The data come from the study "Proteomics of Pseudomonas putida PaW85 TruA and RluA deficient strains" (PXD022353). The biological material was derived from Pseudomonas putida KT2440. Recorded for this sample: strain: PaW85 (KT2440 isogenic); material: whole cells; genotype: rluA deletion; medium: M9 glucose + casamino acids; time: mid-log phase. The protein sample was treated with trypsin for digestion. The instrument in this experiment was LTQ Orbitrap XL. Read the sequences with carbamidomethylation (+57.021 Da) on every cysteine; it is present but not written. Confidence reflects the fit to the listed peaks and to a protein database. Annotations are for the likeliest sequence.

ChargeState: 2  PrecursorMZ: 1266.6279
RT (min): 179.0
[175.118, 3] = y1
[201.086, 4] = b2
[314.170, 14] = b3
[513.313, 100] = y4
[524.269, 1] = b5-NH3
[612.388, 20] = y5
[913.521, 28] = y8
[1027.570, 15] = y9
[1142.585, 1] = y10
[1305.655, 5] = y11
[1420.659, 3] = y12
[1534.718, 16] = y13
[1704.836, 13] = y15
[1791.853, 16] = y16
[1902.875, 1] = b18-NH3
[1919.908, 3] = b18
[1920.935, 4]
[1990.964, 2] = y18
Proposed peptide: AELLNAQSGINDYDNPGFVPLQR at M+1
Estimated probability: 90%
Modifications: none
Chemical formula: C111H171N31O37
Intensity explained: 99%
Bond coverage: 14 of 22
Neutral mass: 2531.241 Da (M+1 peak)